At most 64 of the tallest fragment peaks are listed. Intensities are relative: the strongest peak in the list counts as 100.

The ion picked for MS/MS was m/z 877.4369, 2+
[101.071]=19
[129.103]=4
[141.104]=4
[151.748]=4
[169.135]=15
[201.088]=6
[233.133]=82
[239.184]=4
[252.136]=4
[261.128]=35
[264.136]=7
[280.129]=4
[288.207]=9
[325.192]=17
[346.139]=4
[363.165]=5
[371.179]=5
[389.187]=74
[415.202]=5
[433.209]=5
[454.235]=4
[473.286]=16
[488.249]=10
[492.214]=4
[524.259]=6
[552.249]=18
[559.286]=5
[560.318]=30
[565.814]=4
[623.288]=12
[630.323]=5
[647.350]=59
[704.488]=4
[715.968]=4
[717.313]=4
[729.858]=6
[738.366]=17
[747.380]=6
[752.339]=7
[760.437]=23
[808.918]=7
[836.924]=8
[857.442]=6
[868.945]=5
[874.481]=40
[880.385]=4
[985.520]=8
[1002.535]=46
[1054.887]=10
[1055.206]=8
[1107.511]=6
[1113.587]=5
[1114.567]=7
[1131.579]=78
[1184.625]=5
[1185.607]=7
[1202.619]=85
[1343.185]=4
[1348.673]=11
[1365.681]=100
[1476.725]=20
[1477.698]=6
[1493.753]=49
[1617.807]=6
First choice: M(+15.99)IQYAEQNLSSGQRI (confidence 0.99)
Mods: oxidation on M1
Formula: C73H120N22O26S
Intensity explained: 84%
Backbone bonds with an ion: 11 of 14
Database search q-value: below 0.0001
Protein match: Small, acid-soluble spore proteins, alpha/beta type (DEACI_4024, A0A8S0X1K5)
Protein positions: 54-68
Organism: Acididesulfobacillus acetoxydans
Assignments:
[101.071]=19 [imm Q]
[129.103]=4 [?]
[141.104]=4 [?]
[151.748]=4 [?]
[169.135]=15 [?]
[201.088]=6 [internal AE]
[233.133]=82 [a2]
[239.184]=4 [?]
[252.136]=4 [?]
[261.128]=35 [b2]
[264.136]=7 [?]
[280.129]=4 [?]
[288.207]=9 [y2]
[325.192]=17 [?]
[346.139]=4 [?]
[363.165]=5 [internal QYA]
[371.179]=5 [b3-H2O]
[389.187]=74 [b3]
[415.202]=5 [?]
[433.209]=5 [?]
[454.235]=4 [?]
[473.286]=16 [y4]
[488.249]=10 [b4-CH4SO]
[492.214]=4 [internal QYAE]
[524.259]=6 [a4]
[552.249]=18 [b4]
[559.286]=5 [b5-CH4SO]
[560.318]=30 [y5]
[565.814]=4 [?]
[623.288]=12 [b5]
[630.323]=5 [y6-NH3]
[647.350]=59 [y6]
[704.488]=4 [?]
[715.968]=4 [?]
[717.313]=4 [?]
[729.858]=6 [?]
[738.366]=17 [y13-H2O 2+]
[747.380]=6 [y13 2+]
[752.339]=7 [b6]
[760.437]=23 [y7]
[808.918]=7 [?]
[836.924]=8 [?]
[857.442]=6 [y8-NH3]
[868.945]=5 [?]
[874.481]=40 [y8]
[880.385]=4 [b7]
[985.520]=8 [y9-NH3]
[1002.535]=46 [y9]
[1054.887]=10 [?]
[1055.206]=8 [?]
[1107.511]=6 [b9]
[1113.587]=5 [?]
[1114.567]=7 [y10-NH3]
[1131.579]=78 [y10]
[1184.625]=5 [?]
[1185.607]=7 [?]
[1202.619]=85 [y11]
[1343.185]=4 [?]
[1348.673]=11 [y12-NH3]
[1365.681]=100 [y12]
[1476.725]=20 [y13-NH3]
[1477.698]=6 [?]
[1493.753]=49 [y13]
[1617.807]=6 [?]

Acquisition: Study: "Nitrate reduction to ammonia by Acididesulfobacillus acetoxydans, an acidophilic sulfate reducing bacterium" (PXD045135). Organism(s): Acididesulfobacillus acetoxydans. Conditions of this sample: strain: DSM 29876; material: cells; medium: anoxic basal medium with glycerol and yeast extract; time: mid-exponential phase; treatment: sulfate as electron acceptor (20 mM sulfate). Cleaved with trypsin. Tandem mass spectra were obtained on Orbitrap Exploris 480 by means of HCD fragmentation.